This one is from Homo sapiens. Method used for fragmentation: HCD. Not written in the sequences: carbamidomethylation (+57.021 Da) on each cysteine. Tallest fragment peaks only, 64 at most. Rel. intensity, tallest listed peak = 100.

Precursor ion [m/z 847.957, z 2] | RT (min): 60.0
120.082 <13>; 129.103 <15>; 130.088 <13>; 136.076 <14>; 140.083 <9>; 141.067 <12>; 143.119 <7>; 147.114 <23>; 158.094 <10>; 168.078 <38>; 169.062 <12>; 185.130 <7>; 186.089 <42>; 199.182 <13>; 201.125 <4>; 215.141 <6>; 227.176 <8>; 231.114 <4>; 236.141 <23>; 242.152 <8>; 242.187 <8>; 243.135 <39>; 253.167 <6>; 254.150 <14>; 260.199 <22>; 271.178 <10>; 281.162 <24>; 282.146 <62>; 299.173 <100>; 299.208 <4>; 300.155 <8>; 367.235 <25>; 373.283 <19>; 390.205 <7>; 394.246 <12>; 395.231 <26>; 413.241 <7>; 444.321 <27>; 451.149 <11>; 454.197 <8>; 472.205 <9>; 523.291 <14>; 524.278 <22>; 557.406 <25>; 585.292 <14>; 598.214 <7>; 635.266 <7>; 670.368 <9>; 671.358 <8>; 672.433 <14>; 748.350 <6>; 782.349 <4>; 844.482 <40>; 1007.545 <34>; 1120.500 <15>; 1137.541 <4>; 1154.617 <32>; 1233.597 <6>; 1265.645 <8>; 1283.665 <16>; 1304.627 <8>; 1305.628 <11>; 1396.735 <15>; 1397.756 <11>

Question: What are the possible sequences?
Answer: {"QGILEFYGDDIALLK": "99%"}

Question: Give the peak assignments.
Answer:
299.17: b3
282.15: b3-NH3
186.09: b2
844.48: y8
243.14: int. LE
168.08: b2-H2O
1007.55: y9
1154.62: y10
444.32: y4
395.23: b4-NH3
557.41: y5
281.16: b3-H2O
147.11: y1
260.20: y2
524.28: b5-NH3
373.28: y3
1283.67: y11
129.10: y1-H2O
1396.74: y12
1120.50: b10-H2O
672.43: y6
136.08: imm Y
523.29: b5-H2O
130.09: y1-NH3
199.18: int. IL-CO
120.08: imm F
169.06: b2-NH3
394.25: b4-H2O
1305.63: b12-H2O iso1
451.15: int. YGDD
271.18: a3
158.09: a2
227.18: int. IL
300.16: int. DIA
1304.63: b12-H2O
1265.65: y11-H2O
242.19: y2-H2O
390.21: int. LEF
185.13: int. IA
413.24: int. GILE
215.14: int. LE-CO
1233.60: b11-H2O

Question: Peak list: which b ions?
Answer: b2 and b3.

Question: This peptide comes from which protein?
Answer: Complement C2 (C2, P06681), residues 552 to 566.

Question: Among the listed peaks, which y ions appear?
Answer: y1, y2, y3, y4, y5, y6, y8, y9, y10, y11 and y12.